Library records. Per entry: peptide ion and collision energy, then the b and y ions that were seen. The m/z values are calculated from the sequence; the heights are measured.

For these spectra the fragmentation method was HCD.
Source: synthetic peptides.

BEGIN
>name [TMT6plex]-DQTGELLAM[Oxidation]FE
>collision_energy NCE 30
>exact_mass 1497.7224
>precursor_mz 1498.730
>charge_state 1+
345.197,"14" = b1;
442.164,"3" = y3;
473.256,"13" = b2;
513.201,"2" = y4;
574.303,"18" = b3;
626.285,"1" = y5;
631.325,"8" = b4;
739.370,"1" = y6;
760.367,"53" = b5;
873.452,"74" = b6;
925.434,"1" = y8;
986.536,"100" = b7;
1057.573,"87" = b8;
1154.540,"2" = y10;
1204.608,"31" = b9;
1351.677,"16" = b10
END

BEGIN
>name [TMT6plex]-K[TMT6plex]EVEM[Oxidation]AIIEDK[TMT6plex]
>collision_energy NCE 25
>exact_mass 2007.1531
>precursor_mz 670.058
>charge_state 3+
294.218,"2" = b1^2;
358.739,"10" = b2^2;
367.218,"4" = y4^2;
376.276,"34" = y1;
408.273,"12" = b3^2;
423.760,"1" = y5^2;
472.794,"18" = b4^2;
491.303,"23" = y2;
532.797,"1" = y7^2;
546.312,"20" = b5^2;
581.831,"43" = b6^2;
587.428,"1" = b1;
620.345,"51" = y3;
638.373,"100" = b7^2;
694.915,"45" = b8^2;
716.471,"1" = b2;
733.429,"70" = y4;
759.436,"22" = b9^2;
815.539,"1" = b3;
816.950,"27" = b10^2;
846.513,"15" = y5;
917.551,"11" = y6;
944.582,"4" = b4;
1064.586,"4" = y7;
1162.654,"2" = b6;
1193.629,"2" = y8;
1275.738,"3" = b7;
1292.697,"1" = y9
END

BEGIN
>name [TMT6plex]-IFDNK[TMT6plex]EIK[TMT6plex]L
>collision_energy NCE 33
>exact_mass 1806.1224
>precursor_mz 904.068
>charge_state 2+
343.254,"46" = b1;
489.360,"34" = y2;
490.323,"15" = b2;
544.876,"6" = y5^2;
601.897,"100" = y6^2;
603.350,"14" = b6^2;
605.350,"63" = b3;
659.411,"9" = y7^2;
659.892,"17" = b7^2;
719.393,"7" = b4;
731.486,"14" = y4;
732.945,"29" = y8^2;
838.521,"86" = b8^2;
1076.651,"8" = b5;
1088.744,"7" = y5;
1202.787,"43" = y6;
1205.693,"23" = b6;
1317.814,"14" = y7;
1318.777,"20" = b7;
1464.883,"28" = y8
END

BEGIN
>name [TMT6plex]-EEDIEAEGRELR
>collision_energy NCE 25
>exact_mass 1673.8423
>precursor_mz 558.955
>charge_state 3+
315.688,"33" = y5^2;
415.728,"33" = y7^2;
536.791,"100" = y9^2;
603.282,"67" = b3;
694.331,"33" = b10^2
END

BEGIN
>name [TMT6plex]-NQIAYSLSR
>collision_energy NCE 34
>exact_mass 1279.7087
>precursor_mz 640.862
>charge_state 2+
175.119,"100" = y1;
262.151,"13" = y2;
344.213,"59" = b1;
375.235,"7" = y3;
462.267,"13" = y4;
472.272,"62" = b2;
585.356,"46" = b3;
625.330,"14" = y5;
656.393,"63" = b4;
696.367,"29" = y6;
809.452,"18" = y7;
819.456,"26" = b5;
906.488,"26" = b6;
937.510,"16" = y8;
1019.572,"10" = b7;
1106.604,"13" = b8
END

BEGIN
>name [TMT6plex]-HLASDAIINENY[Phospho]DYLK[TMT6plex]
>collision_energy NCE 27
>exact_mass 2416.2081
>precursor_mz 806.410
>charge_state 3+
376.276,"100" = y1;
377.208,"29" = b5^2;
412.727,"80" = b6^2;
469.269,"52" = b7^2;
480.313,"4" = b2;
489.360,"51" = y2;
525.811,"17" = b8^2;
551.350,"4" = b3;
562.765,"15" = y6^2;
582.832,"11" = b9^2;
627.286,"9" = y7^2;
647.354,"21" = b10^2;
652.423,"27" = y3;
684.308,"22" = y8^2;
704.375,"6" = b11^2;
740.850,"13" = y9^2;
753.409,"22" = b5;
767.450,"43" = y4;
824.446,"48" = b6;
825.890,"13" = b12^2;
883.403,"13" = b13^2;
937.530,"73" = b7;
1010.480,"22" = y5;
1050.615,"44" = b8;
1124.523,"27" = y6;
1164.657,"14" = b9;
1293.700,"6" = b10;
1367.608,"18" = y8;
1480.692,"5" = y9
END

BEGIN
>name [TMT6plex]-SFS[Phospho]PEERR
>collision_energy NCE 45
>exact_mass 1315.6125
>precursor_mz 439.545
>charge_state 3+
166.114,"35" = y2^2;
175.119,"100" = y1;
230.635,"50" = y3^2;
295.156,"2" = y4^2;
317.202,"64" = b1;
331.220,"6" = y2;
343.683,"24" = y5^2;
460.263,"5" = y3;
464.271,"20" = b2;
589.305,"5" = y4;
686.358,"2" = y5
END

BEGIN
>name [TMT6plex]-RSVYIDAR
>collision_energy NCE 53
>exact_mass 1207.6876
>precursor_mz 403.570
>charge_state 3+
175.119,"97" = y1;
193.639,"42" = b1^2;
237.155,"20" = b2^2;
246.156,"100" = y2;
286.690,"6" = b3^2;
361.183,"15" = y3;
368.221,"4" = b4^2;
386.271,"6" = b1;
424.763,"1" = b5^2;
473.303,"5" = b2;
474.267,"6" = y4;
572.372,"4" = b3;
637.330,"2" = y5;
735.435,"1" = b4
END

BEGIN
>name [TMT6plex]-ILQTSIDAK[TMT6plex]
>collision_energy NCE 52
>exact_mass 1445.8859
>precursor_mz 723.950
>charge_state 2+
343.254,"100" = b1;
376.276,"18" = y1;
447.313,"30" = y2;
456.338,"37" = b2;
562.340,"7" = y3;
584.397,"20" = b3;
675.424,"1" = y4;
685.445,"4" = b4;
762.456,"2" = y5;
772.477,"2" = b5
END

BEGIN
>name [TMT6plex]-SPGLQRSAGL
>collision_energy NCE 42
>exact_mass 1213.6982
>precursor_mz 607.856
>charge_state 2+
132.102,"13" = y1;
189.123,"27" = y2;
260.160,"4" = y3;
317.202,"100" = b1;
347.193,"2" = y4;
414.255,"2" = b2;
434.764,"24" = b6^2;
449.759,"6" = y9^2;
471.276,"55" = b3;
478.280,"7" = b7^2;
503.294,"9" = y5;
513.798,"3" = b8^2;
542.309,"9" = b9^2;
584.361,"65" = b4;
631.352,"7" = y6;
712.419,"22" = b5;
744.436,"3" = y7;
801.458,"13" = y8;
898.510,"59" = y9
END

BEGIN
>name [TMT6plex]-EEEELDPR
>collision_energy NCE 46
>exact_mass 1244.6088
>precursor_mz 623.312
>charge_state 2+
175.119,"73" = y1;
272.172,"100" = y2;
359.213,"13" = b1;
488.255,"12" = b2;
617.298,"15" = b3;
746.341,"14" = b4;
859.425,"2" = b5;
974.452,"4" = b6
END

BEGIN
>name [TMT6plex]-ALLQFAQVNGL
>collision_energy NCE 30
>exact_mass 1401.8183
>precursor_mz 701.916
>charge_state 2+
132.102,"2" = y1;
189.123,"7" = y2;
301.207,"4" = b1;
303.166,"14" = y3;
414.291,"13" = b2;
527.375,"25" = b3;
530.293,"2" = y5;
655.434,"100" = b4;
802.502,"55" = b5;
873.540,"62" = b6;
1001.598,"70" = b7;
1100.667,"24" = b8
END